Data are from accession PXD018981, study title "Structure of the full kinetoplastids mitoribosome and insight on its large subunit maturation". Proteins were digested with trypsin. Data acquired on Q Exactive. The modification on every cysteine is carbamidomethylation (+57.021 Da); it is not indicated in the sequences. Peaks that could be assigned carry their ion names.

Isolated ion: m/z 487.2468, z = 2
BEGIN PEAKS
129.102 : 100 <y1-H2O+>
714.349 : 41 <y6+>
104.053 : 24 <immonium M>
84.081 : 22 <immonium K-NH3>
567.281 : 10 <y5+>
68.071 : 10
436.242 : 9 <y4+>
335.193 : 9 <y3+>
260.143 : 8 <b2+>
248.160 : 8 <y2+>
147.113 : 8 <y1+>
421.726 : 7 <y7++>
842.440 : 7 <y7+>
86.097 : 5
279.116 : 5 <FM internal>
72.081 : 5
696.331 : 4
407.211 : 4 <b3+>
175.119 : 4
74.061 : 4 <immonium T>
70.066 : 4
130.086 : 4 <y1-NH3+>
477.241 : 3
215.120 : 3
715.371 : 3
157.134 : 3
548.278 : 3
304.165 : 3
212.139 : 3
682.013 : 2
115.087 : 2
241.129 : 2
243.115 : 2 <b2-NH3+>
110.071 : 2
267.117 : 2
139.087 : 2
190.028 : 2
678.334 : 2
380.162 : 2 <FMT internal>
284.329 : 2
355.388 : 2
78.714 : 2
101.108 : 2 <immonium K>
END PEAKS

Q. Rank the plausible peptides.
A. MKFMTSTK
Estimated confidence: 99%